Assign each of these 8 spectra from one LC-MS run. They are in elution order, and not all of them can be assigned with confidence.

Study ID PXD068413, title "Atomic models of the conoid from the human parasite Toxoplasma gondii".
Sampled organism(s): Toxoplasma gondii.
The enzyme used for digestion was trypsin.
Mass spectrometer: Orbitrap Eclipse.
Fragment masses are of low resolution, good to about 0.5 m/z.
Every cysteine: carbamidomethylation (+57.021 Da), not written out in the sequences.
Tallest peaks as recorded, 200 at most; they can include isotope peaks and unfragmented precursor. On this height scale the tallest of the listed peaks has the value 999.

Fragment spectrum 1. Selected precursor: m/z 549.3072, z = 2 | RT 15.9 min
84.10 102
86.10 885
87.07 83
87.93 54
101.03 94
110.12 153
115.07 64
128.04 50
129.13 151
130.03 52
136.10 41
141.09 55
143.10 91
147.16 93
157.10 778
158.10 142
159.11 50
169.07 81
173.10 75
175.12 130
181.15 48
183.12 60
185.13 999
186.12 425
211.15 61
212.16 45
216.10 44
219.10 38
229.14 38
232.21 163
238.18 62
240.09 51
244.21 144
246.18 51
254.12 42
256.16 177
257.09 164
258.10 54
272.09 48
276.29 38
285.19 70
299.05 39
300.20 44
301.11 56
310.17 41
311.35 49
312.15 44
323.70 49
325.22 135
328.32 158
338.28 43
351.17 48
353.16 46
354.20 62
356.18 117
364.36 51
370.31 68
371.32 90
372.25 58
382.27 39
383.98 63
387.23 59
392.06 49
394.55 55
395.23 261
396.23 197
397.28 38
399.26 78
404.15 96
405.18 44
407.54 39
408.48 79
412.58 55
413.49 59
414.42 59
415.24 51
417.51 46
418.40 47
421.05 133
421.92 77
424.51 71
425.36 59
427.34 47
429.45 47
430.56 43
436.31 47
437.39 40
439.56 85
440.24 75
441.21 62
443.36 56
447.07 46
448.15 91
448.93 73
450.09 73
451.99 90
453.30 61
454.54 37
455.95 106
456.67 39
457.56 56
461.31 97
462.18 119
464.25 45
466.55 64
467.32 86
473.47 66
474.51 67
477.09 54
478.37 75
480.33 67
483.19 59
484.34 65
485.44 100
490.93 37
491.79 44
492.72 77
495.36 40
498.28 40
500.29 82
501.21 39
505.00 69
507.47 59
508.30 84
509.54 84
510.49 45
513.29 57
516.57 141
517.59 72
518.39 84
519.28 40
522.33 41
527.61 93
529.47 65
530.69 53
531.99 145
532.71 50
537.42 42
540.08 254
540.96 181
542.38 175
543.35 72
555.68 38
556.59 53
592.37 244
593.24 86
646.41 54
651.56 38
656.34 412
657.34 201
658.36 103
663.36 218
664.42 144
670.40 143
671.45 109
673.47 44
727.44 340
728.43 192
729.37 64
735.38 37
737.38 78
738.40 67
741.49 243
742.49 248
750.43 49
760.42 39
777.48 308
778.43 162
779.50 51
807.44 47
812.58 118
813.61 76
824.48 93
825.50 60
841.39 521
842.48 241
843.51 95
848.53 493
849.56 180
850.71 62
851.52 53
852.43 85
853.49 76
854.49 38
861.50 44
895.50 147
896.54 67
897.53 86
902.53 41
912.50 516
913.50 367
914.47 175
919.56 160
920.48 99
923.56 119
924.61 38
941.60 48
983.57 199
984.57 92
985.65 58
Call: IAADIDRPAR
Confidence: toss-up
Not ruled out: none in contention
Explained peaks: a2 (157.10), y1 (175.12), b2 (185.13), b3-18 (238.18), y2 (246.18), b3 (256.16), y3-18 (325.22), b4-18 (353.16), b4 (371.32), y6 (727.44), y6 iso1 (728.43), b7-18 (737.38), y7-18 or a8 (824.48), y7 (842.48), y7 iso1 (843.51), b8 (852.43), y8-18 or a9 (895.50), y8 (913.50), y8 iso1 (914.47), b9 (923.56), b9 iso1 (924.61), y9 (984.57), y9 iso1 (985.65)

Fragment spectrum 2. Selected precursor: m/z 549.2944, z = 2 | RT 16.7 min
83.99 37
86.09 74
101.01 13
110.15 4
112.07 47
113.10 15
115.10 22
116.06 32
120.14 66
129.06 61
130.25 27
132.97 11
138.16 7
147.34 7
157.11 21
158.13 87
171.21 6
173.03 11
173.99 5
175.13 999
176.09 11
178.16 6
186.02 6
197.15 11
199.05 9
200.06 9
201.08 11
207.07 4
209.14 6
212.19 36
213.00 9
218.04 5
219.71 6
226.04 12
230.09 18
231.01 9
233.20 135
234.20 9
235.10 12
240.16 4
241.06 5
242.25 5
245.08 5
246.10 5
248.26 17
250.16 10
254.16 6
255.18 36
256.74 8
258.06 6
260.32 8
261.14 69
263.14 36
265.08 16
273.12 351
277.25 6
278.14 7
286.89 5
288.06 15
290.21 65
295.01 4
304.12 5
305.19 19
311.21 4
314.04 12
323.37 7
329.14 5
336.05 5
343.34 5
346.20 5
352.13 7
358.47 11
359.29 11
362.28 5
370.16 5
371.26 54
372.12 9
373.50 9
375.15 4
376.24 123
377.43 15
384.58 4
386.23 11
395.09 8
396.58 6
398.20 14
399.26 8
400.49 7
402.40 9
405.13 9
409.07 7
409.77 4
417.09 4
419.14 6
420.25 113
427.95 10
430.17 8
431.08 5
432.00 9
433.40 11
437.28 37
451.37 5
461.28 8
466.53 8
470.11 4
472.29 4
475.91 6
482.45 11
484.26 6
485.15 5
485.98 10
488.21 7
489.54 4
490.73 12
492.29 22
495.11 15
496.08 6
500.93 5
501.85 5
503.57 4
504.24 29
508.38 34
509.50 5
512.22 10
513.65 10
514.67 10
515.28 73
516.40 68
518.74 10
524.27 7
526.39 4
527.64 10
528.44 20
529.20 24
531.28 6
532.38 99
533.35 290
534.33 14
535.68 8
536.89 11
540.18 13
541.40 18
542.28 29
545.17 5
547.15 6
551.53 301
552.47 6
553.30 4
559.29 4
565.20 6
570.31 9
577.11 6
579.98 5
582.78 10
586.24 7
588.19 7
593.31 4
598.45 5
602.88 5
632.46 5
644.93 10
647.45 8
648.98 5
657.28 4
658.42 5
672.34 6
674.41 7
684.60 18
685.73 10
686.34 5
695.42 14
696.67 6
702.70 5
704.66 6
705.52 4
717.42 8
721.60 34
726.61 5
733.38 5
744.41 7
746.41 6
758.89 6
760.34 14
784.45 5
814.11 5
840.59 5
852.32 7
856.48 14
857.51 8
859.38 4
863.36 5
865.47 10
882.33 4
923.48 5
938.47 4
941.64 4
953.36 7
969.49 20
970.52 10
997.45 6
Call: unassigned

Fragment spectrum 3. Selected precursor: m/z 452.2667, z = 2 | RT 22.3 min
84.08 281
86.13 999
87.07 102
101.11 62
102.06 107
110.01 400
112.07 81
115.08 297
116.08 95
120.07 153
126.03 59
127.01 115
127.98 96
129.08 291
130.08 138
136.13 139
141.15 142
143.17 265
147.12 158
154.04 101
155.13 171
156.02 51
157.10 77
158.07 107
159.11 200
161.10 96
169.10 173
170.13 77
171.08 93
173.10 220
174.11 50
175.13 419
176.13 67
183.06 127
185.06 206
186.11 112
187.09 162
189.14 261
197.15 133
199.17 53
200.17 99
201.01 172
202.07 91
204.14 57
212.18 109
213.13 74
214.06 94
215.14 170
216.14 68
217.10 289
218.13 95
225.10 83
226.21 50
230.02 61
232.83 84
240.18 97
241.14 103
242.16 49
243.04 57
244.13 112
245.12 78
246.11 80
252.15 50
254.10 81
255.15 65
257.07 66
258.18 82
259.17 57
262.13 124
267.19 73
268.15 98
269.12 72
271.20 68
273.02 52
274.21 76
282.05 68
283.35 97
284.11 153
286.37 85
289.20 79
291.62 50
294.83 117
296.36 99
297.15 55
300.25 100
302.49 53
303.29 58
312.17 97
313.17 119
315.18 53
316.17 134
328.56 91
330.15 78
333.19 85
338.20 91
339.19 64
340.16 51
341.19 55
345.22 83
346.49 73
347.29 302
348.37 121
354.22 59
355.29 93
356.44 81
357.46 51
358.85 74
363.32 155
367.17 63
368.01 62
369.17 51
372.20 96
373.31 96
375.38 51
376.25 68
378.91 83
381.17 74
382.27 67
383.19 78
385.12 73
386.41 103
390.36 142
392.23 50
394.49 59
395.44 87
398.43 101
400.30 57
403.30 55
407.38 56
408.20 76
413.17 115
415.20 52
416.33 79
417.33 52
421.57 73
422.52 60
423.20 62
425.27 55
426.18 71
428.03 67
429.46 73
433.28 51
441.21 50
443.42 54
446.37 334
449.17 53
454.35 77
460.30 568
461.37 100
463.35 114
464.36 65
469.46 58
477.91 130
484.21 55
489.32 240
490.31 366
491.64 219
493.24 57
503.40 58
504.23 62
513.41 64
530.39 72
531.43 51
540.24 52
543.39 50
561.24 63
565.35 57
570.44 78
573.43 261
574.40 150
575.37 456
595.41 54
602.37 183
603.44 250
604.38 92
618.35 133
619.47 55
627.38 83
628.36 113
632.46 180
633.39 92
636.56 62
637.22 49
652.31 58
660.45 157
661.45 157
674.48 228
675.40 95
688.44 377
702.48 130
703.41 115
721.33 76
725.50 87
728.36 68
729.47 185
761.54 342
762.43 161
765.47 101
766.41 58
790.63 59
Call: AASTLLATR
Confidence: very likely
Not ruled out: none in contention
Explained peaks: L/I immonium (86.13), a2 (115.08), b2 (143.17), y1 (175.13), b3-18 (212.18), y2-18 (258.18), b4-18 (313.17), y3 (347.29), y4 (460.30), y4 iso1 (461.37), y5 (573.43), b7 (628.36), y6 (674.48), y6 iso1 (675.40), b8 (729.47), y7 (761.54), y7 iso1 (762.43)

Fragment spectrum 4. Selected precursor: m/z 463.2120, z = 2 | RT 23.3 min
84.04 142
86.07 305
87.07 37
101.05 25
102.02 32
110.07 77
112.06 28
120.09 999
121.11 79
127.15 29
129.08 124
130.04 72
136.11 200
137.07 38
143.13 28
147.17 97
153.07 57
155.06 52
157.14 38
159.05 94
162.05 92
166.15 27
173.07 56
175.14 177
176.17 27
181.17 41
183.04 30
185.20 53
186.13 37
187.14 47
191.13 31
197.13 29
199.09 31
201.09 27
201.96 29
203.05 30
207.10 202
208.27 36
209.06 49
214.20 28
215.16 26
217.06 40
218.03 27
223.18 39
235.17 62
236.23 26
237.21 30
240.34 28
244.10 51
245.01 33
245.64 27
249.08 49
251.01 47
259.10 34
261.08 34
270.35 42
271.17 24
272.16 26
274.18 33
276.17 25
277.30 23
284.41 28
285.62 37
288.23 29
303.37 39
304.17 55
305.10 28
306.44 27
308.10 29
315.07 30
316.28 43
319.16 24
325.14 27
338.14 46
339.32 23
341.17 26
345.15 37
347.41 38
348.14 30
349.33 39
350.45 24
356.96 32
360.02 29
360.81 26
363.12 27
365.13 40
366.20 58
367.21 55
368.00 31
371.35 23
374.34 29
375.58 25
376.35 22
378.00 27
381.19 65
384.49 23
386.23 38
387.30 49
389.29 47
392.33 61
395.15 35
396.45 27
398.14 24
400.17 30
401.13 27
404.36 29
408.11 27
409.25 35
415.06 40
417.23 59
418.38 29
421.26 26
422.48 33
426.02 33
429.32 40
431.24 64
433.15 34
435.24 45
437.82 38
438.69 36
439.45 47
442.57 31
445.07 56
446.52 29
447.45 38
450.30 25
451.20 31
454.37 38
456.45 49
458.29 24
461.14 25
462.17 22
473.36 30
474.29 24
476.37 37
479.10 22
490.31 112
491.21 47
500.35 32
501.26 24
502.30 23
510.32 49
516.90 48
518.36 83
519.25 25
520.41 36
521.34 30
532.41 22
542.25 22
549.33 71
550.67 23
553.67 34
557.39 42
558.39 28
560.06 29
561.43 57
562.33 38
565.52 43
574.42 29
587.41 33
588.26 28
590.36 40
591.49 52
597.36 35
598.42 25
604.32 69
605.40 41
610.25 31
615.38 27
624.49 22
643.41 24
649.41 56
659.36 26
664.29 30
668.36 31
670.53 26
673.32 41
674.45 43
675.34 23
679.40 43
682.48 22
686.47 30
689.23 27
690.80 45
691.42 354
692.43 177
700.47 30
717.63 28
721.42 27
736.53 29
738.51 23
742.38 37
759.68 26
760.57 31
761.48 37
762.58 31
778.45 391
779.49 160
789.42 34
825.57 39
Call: FSSNWER
Confidence: very likely
Not ruled out: none in contention
Explained peaks: W immonium (159.05), y1 (175.14), a2 (207.10), b2 (235.17), y3 (490.31), y3 iso1 (491.21), y5 (691.42), y5 iso1 (692.43), y6 (778.45), y6 iso1 (779.49)

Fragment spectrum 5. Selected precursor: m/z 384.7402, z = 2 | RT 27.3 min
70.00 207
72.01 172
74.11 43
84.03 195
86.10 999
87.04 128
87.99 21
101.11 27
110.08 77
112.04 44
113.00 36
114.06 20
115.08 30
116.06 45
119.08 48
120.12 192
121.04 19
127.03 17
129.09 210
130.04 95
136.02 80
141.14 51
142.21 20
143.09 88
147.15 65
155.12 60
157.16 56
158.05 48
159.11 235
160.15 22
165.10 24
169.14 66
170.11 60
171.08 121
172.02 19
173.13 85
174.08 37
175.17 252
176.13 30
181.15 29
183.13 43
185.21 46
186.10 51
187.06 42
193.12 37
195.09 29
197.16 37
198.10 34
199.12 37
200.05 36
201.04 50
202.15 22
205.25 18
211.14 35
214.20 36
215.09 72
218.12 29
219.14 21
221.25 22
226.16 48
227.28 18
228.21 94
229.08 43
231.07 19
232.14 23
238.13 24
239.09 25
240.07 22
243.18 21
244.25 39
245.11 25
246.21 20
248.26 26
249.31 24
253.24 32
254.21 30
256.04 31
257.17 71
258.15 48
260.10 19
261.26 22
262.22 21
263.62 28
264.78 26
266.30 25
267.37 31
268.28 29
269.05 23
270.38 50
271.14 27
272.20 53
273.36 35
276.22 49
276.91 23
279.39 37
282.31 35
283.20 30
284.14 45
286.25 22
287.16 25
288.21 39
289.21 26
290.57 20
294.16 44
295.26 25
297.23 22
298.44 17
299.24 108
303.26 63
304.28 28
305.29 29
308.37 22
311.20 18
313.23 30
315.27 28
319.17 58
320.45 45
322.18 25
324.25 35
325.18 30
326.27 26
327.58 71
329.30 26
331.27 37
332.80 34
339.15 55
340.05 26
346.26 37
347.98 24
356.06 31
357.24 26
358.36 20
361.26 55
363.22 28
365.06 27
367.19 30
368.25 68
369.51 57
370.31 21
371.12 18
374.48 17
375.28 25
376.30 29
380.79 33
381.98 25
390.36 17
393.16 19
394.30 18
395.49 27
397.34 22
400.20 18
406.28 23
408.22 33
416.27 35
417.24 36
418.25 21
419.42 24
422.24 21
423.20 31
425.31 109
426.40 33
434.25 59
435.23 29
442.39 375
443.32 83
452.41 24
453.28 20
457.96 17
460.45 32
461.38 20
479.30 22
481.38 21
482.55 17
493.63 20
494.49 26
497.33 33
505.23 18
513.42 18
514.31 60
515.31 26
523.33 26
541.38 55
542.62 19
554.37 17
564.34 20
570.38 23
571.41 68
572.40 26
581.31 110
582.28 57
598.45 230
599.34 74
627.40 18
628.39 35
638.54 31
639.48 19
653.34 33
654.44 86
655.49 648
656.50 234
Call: LGGVGPIR
Confidence: very likely
Not ruled out: none in contention
Explained peaks: P immonium (70.00), V immonium (72.01), a2 (143.09), b2 (171.08), y1 (175.17), b3 (228.21), a4 (299.24), y4-17 (425.31), y4-17 iso1 (426.40), y4 (442.39), y4 iso1 (443.32), b6 (481.38), y6 (598.45), y6 iso1 (599.34), y7 (655.49), y7 iso1 (656.50)

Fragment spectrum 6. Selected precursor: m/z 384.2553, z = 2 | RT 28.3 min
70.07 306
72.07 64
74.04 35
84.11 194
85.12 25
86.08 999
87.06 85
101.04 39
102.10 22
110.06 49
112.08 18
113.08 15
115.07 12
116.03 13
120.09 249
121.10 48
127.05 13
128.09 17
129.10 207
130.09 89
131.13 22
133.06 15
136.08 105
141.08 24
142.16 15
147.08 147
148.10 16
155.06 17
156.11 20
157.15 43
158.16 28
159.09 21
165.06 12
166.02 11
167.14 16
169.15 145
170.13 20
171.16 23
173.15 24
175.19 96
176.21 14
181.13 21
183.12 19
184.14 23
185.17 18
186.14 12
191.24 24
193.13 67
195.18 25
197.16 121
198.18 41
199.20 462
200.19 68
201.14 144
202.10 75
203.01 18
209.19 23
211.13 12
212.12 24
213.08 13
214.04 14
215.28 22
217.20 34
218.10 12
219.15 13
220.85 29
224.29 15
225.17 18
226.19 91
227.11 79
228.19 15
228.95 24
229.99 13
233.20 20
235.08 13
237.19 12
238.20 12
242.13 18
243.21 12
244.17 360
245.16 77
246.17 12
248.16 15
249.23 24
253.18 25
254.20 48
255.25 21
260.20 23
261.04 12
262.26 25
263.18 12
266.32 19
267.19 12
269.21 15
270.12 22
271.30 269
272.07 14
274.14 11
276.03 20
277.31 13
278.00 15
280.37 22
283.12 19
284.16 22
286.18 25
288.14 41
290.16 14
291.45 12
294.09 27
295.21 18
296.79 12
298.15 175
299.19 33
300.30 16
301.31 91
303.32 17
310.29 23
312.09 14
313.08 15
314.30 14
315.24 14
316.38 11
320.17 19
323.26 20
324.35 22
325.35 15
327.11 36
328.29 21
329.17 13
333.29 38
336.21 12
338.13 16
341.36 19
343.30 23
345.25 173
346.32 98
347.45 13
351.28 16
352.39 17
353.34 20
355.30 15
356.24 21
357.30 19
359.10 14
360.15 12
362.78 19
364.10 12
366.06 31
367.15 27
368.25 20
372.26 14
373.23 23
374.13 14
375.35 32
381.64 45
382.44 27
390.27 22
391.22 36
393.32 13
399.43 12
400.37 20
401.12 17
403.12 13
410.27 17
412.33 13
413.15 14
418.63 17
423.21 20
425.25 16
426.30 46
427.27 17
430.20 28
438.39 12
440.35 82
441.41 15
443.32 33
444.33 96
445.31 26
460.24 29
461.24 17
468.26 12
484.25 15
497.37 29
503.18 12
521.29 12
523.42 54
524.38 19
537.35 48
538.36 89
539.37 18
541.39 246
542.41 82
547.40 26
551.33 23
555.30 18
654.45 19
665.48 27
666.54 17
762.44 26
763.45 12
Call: LLPVTPK
Confidence: likely
Not ruled out: none in contention
Explained peaks: P immonium (70.07), V immonium (72.07), y1-18 (129.10), y1 (147.08), a2 (199.20), b2-18 (209.19), y2-18 (226.19), y2 (244.17), y5(2+) (271.30), b3 (324.35), y3 (345.25), y4-18 (426.30), y4-18 iso1 (427.27), y4 (444.33), y4 iso1 (445.31), y5 (541.39), y5 iso1 (542.41)

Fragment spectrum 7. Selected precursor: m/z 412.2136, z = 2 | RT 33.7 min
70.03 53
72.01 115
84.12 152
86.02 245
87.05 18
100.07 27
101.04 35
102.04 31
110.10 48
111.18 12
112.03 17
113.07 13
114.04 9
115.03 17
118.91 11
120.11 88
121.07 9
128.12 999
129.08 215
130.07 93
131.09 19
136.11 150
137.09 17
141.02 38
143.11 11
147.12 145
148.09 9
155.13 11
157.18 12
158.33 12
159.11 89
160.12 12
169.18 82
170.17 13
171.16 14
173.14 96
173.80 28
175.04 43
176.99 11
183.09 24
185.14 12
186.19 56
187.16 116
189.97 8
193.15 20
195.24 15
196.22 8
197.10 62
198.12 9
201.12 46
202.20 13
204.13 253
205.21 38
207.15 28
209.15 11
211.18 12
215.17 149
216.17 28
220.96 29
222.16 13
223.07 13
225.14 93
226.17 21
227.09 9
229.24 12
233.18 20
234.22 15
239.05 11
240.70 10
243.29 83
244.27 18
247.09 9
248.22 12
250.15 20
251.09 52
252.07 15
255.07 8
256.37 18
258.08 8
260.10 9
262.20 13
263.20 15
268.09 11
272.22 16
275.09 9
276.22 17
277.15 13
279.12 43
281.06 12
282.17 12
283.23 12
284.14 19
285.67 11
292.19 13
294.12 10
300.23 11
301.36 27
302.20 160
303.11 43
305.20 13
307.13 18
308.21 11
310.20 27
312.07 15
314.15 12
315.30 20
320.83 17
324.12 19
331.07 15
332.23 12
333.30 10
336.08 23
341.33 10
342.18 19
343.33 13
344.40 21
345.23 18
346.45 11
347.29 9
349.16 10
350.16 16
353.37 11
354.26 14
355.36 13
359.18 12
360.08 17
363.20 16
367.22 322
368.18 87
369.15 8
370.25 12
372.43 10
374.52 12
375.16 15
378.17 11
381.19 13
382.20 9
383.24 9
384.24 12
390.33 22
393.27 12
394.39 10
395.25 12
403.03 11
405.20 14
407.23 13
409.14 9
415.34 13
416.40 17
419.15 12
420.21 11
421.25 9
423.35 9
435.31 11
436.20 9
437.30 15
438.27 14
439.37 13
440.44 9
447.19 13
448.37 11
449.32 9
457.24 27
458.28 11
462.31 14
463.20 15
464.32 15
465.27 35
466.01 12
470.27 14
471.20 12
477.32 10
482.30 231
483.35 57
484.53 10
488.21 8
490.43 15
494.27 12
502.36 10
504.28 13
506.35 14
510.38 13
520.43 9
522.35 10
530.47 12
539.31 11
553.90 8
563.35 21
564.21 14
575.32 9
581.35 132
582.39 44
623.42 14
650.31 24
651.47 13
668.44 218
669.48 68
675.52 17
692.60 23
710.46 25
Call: none found

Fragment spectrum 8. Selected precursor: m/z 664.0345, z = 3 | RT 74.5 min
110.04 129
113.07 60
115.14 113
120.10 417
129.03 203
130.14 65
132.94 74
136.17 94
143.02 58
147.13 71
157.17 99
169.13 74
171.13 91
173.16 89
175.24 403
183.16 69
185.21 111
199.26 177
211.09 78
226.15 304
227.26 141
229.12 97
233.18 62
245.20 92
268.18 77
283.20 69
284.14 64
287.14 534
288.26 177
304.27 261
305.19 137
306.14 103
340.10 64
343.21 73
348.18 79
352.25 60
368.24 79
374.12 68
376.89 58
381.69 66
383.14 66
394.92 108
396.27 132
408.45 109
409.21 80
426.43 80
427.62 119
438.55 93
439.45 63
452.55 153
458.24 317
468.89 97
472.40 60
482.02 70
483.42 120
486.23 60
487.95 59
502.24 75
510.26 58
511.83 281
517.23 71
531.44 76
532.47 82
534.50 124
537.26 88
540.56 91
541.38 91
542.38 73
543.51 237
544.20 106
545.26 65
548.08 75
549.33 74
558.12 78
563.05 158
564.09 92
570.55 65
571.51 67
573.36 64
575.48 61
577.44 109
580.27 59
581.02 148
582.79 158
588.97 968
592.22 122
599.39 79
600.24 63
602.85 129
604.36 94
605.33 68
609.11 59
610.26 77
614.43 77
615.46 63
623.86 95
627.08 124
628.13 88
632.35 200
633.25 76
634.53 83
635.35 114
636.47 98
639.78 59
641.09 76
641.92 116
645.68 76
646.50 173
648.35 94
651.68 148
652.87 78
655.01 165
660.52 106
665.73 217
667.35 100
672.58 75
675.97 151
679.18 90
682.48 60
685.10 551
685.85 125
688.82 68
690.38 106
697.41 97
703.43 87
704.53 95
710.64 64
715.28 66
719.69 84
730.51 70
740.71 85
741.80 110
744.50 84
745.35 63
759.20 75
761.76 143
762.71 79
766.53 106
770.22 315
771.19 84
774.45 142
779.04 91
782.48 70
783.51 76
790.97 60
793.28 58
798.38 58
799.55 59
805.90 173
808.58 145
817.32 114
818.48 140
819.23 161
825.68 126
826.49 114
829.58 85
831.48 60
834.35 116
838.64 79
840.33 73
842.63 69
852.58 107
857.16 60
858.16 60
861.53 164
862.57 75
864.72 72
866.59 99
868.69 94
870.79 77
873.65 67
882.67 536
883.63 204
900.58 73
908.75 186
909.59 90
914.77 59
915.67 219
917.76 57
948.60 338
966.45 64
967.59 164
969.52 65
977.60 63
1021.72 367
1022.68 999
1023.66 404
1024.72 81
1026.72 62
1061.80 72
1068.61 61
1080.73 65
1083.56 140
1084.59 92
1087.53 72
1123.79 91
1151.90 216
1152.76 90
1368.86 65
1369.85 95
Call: LLPQGIPWHSSAASVLSAR
Confidence: near certain
Not ruled out: none in contention
Explained peaks: H immonium (110.04), y1-18 (157.17), y1 (175.24), a2 (199.26), y11(2+) (543.51), y17(3+) (588.97), y6-18 (614.43), y6 (632.35), y6 iso1 (633.25), y13(2+) (685.10), y7 (703.43), y14(2+) (741.80), y15(2+) (770.22), y8 (774.45), b16(2+) (829.58), y9 (861.53), y9 iso1 (862.57), y17(2+) (882.67), b18(2+) (908.75), y10 (948.60), y13 (1368.86)